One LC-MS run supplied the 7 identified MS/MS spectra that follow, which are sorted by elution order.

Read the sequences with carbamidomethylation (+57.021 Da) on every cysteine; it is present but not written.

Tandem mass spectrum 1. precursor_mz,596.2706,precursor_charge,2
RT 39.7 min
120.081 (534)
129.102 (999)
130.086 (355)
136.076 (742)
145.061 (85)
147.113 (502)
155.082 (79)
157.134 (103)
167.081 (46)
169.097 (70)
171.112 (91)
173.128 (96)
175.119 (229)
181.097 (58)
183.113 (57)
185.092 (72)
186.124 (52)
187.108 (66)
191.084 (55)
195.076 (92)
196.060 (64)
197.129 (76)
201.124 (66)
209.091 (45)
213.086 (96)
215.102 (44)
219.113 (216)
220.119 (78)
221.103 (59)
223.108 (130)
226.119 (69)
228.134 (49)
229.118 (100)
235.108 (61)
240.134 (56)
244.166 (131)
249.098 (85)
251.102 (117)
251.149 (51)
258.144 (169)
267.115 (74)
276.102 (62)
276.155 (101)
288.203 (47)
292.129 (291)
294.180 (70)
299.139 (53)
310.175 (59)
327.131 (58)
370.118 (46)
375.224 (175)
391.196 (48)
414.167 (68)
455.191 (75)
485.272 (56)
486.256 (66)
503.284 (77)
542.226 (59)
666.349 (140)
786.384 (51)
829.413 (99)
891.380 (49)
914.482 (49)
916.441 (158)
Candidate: SGMSYYQVEK
Chance of being right: 99%
PTMs: none | Error: -0.9 ppm
Matched peaks:
129.10  y1-H2O
136.08  immonium Y
147.11  y1
130.09  y1-NH3
375.22  y3
258.14  y2-H2O
916.44  y7
666.35  y5
276.16  y2
829.41  y6
145.06  b2
503.28  y4
455.19  YYQ internal
414.17  SYY internal
486.26  y4-NH3
276.10  b3
542.23  SYYQ internal
485.27  y4-H2O
391.20  YQV internal

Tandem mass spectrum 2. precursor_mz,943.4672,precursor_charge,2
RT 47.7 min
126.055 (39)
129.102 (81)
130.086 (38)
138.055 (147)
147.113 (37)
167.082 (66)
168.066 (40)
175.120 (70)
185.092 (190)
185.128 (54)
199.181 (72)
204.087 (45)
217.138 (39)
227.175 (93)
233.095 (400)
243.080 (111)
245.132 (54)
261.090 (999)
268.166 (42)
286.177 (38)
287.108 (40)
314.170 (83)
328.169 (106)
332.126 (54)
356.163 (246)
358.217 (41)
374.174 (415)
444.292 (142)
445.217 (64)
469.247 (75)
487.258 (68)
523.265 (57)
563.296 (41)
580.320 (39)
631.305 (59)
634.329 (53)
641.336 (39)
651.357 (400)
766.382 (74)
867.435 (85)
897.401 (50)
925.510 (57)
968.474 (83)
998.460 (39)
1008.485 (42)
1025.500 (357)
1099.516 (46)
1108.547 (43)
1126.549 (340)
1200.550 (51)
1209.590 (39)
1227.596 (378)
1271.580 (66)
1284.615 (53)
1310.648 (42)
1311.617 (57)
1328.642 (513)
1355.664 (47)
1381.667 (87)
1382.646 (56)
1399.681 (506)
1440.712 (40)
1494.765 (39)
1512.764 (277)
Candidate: EMILATTTGTTDANRYK
Chance of being right: 99%
PTMs: none | Error: -2.8 ppm
Matched peaks:
261.09  b2
1328.64  y12
1399.68  y13
374.17  b3
233.10  a2
651.36  y5
1227.60  y11
1025.50  y9
1126.55  y10
1512.76  y14
356.16  b3-H2O
243.08  b2-H2O
227.18  IL internal
1381.67  y13-H2O
867.44  y7
968.47  y8
129.10  y1-H2O
469.25  b4-H2O
766.38  y6
199.18  IL-CO internal
487.26  b4
1311.62  y12-NH3
1382.65  y13-NH3
245.13  MI internal
185.13  LA internal
634.33  y5-NH3
1108.55  y10-H2O
268.17  LAT-H2O internal
358.22  MIL internal
563.30  y4-NH3
1209.59  y11-H2O
580.32  y4
1494.77  y14-H2O
641.34  b6-H2O
217.14  MI-CO internal
130.09  y1-NH3
286.18  LAT internal
147.11  y1

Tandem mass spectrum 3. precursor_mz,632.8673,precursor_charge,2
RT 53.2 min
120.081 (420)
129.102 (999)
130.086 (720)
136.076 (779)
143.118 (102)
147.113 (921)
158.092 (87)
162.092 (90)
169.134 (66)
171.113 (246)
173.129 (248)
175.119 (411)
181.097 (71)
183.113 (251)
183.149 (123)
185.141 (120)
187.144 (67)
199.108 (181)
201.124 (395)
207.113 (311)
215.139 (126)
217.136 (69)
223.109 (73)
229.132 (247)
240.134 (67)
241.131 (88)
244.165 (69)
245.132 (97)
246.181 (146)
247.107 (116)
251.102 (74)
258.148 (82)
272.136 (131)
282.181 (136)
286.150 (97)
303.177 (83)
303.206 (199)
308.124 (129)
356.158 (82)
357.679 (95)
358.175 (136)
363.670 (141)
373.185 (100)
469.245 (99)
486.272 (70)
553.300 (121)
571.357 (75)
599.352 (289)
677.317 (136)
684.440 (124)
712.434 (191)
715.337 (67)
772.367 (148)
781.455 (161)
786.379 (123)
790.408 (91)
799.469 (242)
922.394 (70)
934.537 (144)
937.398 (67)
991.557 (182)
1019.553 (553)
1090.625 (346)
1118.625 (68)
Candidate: TRDLLISYGVK
Chance of being right: 99%
PTMs: none | Error: +1.1 ppm
Matched peaks:
129.10  y1-H2O
147.11  y1
136.08  immonium Y
130.09  y1-NH3
1019.55  b9
1090.63  a10
599.35  b5
799.47  b7
303.21  y3
712.43  b6
991.56  a9
781.46  b7-H2O
246.18  y2
308.12  SYG internal
684.44  a6
553.30  y5
373.19  b3
469.25  b4-NH3
241.13  b2-NH3
356.16  b3-NH3
571.36  a5
486.27  b4
1118.63  b10

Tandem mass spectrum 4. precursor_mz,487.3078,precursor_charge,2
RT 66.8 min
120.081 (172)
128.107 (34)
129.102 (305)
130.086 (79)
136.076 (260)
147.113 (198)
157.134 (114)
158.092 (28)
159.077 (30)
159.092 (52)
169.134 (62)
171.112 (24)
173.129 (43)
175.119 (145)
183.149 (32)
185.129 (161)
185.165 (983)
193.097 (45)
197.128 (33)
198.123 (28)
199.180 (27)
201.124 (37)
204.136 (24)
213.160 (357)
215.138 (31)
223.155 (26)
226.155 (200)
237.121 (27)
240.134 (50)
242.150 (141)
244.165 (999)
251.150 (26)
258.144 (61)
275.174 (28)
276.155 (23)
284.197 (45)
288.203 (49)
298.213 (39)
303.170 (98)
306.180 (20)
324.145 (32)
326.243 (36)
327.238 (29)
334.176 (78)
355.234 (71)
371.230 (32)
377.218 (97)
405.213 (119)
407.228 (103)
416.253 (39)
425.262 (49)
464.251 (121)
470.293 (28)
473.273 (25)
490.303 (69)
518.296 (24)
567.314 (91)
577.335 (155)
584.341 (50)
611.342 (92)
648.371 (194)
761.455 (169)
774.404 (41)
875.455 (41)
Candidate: LVIALGYPK
Chance of being right: 99%
PTMs: none | Error: +0.2 ppm
Matched peaks:
244.17  y2
185.17  a2
213.16  b2
129.10  y1-H2O
136.08  immonium Y
226.16  y2-H2O
147.11  y1
648.37  y6
761.46  y7
185.13  IA internal
577.34  y5
242.15  ALG internal
464.25  y4
405.21  ALGY internal
157.13  IA-CO internal
407.23  y3
130.09  y1-NH3
334.18  LGY internal
355.23  IALG internal
284.20  VIA internal
298.21  IAL internal
326.24  b3
171.11  LG internal

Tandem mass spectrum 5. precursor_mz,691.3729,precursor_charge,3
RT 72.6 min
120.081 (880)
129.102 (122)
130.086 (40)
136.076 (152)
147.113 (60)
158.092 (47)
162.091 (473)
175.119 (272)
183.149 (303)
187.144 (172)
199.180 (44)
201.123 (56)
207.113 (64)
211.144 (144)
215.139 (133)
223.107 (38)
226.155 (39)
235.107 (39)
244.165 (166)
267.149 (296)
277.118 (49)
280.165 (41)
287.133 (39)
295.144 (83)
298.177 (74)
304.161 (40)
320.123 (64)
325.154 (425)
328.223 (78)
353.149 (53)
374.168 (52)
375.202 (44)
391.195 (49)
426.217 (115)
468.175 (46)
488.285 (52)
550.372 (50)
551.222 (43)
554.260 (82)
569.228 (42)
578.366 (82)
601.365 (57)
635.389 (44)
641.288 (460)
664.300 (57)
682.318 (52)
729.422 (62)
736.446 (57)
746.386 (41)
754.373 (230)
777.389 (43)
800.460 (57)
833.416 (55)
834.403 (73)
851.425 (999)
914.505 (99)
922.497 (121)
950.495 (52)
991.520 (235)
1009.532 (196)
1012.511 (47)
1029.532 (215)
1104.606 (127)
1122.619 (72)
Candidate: TLIIHGTADSLVPLSYSER
Chance of being right: 99%
PTMs: none | Error: +0.9 ppm
Matched peaks:
851.43  y7
641.29  y5
183.15  PL-CO internal
175.12  y1
991.52  b10-H2O
754.37  y6
1009.53  b10
187.14  a2
136.08  immonium Y
211.14  PL internal
215.14  b2
1104.61  b11-H2O
922.50  b9
426.22  y7++
554.26  y4
578.37  b5
328.22  b3
298.18  PLS internal
834.40  y7-NH3
1122.62  b11
201.12  SL internal
833.42  y7-H2O
950.50  y8
374.17  y3-NH3
550.37  a5
391.20  y3
158.09  y1-NH3
635.39  b6
280.17  PLS-H2O internal
304.16  y2
287.13  y2-NH3

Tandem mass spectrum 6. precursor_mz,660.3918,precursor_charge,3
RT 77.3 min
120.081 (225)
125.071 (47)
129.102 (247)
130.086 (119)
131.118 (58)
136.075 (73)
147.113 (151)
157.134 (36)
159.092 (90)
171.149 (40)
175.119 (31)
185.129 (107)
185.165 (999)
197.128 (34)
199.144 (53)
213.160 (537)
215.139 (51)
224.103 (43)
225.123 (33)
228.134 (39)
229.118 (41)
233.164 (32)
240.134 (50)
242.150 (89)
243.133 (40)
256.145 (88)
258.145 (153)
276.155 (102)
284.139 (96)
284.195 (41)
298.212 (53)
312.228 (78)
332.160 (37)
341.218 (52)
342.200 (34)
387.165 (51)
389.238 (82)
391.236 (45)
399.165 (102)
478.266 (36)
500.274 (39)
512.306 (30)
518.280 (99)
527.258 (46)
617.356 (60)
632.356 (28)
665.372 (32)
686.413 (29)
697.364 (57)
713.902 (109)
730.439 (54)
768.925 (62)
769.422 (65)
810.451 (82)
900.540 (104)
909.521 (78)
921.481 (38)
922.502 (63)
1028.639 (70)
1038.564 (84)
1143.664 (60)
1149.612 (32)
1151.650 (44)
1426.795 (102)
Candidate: LVVIQPWDKGLLVEIEK
Chance of being right: 99%
PTMs: none | Error: +1.7 ppm
Matched peaks:
185.17  a2
213.16  b2
129.10  y1-H2O
258.15  y2-H2O
147.11  y1
130.09  y1-NH3
713.90  y12++
900.54  y8
1426.80  y12
276.16  y2
399.17  PWD internal
518.28  y4
284.14  PW internal
159.09  immonium W
242.15  IQ internal
256.15  PW-CO internal
389.24  y3
312.23  b3
1028.64  y9
769.42  y13-NH3++
768.93  y13-H2O++
1143.66  y10
617.36  y5
697.36  PWDKGL internal
730.44  y6
199.14  VV internal
341.22  VIQ internal
215.14  EI-CO internal
527.26  PWDK internal
284.20  GLL internal
229.12  VE internal
171.15  VV-CO internal
243.13  EI internal
500.27  y4-H2O
342.20  LVE internal
225.12  EI-H2O internal
665.37  y11++

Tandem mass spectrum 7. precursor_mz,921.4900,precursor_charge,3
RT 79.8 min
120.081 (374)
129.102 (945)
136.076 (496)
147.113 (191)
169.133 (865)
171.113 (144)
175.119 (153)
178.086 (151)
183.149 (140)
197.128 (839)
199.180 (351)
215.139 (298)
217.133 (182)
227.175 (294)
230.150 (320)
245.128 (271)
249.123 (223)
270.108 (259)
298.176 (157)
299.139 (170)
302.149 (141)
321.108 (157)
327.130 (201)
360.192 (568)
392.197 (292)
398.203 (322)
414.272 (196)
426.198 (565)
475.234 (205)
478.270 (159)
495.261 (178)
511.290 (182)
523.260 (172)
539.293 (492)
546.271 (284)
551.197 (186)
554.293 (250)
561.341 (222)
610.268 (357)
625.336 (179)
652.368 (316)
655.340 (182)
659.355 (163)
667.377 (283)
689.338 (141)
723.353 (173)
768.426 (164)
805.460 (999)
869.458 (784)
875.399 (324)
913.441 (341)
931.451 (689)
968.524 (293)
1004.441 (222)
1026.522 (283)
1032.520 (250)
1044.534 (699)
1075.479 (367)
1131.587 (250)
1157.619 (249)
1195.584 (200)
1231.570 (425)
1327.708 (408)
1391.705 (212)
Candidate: EFTKPGDGVIIITPVYYPFFM[+15.9949]AIK
Chance of being right: 90%
PTMs: oxidation on M21 | Error: +1.5 ppm
Matched peaks:
805.46  y7-CH4SO
129.10  y1-H2O
869.46  y7
1044.53  b10
931.45  b9
360.19  PVY internal
426.20  PGDGV internal
136.08  immonium Y
1327.71  y11-CH4SO
120.08  immonium F
610.27  PFFM[+15.9949]A internal
913.44  b9-H2O
398.20  KPGD internal
968.52  y8-CH4SO
392.20  PFF internal
1026.52  b10-H2O
270.11  PGD internal
1032.52  y8
1131.59  y9-CH4SO
1157.62  b11
249.12  a2
561.34  y5-CH4SO
1391.71  y11
327.13  PGDG internal
1195.58  y9
414.27  y4-CH4SO
147.11  y1
625.34  y5
723.35  PFFM[+15.9949]AI internal
478.27  y4
298.18  TPV internal

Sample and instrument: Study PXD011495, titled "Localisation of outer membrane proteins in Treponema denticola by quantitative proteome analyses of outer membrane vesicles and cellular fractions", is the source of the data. The material is from Treponema denticola ATCC 35405. Experimental condition: strain: ATCC 35405. Protein cleavage by trypsin. The spectra were recorded on Q Exactive.